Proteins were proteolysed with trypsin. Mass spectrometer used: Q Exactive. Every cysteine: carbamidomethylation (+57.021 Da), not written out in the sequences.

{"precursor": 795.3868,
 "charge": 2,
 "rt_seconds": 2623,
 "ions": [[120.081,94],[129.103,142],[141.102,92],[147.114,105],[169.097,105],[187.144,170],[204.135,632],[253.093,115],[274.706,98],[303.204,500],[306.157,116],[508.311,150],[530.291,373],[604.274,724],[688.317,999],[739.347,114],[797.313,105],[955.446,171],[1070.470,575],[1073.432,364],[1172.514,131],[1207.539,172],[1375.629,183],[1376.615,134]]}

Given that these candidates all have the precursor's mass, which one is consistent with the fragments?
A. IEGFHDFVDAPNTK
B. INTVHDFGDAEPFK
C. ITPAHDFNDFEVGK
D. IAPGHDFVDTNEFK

C
Count of matched b and y ions: 2 for A, 2 for B, 9 for C and 1 for D.

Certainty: very strong, 99%
Fragment matches: y12^2 688.317, y10^2 604.274, y2 204.135, y9 1070.470, y3 303.204, y12 1375.629, y10 1207.539, y8 955.446, a2 187.144, y1-H2O 129.103, int(PAH) 306.157, int(HD) 253.093, int(PA) 169.097, y1 147.114, immonium F 120.081, int(PA-CO) 141.102